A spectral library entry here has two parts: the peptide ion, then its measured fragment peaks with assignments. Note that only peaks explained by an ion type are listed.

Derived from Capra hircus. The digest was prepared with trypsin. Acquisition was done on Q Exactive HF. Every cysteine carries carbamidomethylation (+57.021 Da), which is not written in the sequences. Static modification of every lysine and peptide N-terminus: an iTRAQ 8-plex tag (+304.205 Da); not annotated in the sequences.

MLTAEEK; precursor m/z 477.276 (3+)
102.055: 41 (Imm-E)
104.053: 8 (Imm-M)
145.098: 18 (int(TA-CO))
173.092: 21 (int(TA))
305.210: 37 (whole tag)
408.256: 13 (a1)
436.250: 100 (b1)
451.315: 47 (y1)
521.342: 10 (a2)
549.335: 34 (b2)
562.347: 11 (y2-H2O)
580.358: 30 (y2)
632.373: 35 (b3-H2O)
650.383: 12 (b3)
691.390: 7 (y3-H2O)
709.403: 11 (y3)
721.422: 6 (b4)
780.443: 7 (y4)
Probability correct: 0.99

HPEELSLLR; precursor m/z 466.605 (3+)
102.055: 10 (Imm-E)
110.071: 100 (Imm-H)
158.092: 10 (y1-NH3)
173.129: 6 (int(LS-CO))
175.119: 44 (y1)
199.108: 45 (int(PE-CO))
201.124: 9 (int(LS))
221.638: 11 (b1²⁺)
227.103: 33 (int(PE))
259.093: 6 (int(EE))
271.177: 15 (y2-NH3)
334.684: 7 (b3²⁺)
356.145: 19 (int(PEE))
399.205: 7 (b4²⁺)
401.289: 7 (y3)
414.273: 28 (a1)
442.268: 35 (b1)
488.319: 21 (y4)
601.403: 28 (y5)
712.435: 8 (y6-H2O)
730.446: 47 (y6)
841.477: 13 (y7-H2O)
859.489: 49 (y7)
956.543: 21 (y8)
Probability correct: 0.99

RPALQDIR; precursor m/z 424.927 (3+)
101.071: 10 (Imm-Q)
112.087: 17 (Imm-R-NH3)
141.103: 7 (int(PA-CO))
158.093: 11 (y1-NH3)
169.097: 9 (int(PA))
175.119: 52 (y1)
231.158: 10 (b1²⁺)
244.092: 4 (int(QD))
271.174: 18 (y2-NH3)
288.203: 100 (y2)
315.202: 10 (b3²⁺)
371.747: 6 (b4²⁺)
435.774: 15 (b5²⁺)
461.311: 4 (b1)
493.289: 17 (b6²⁺)
493.791: 21 (b6²⁺+i)
612.371: 7 (b3-NH3)
742.489: 4 (b4)
812.464: 6 (y7)
Probability correct: 0.99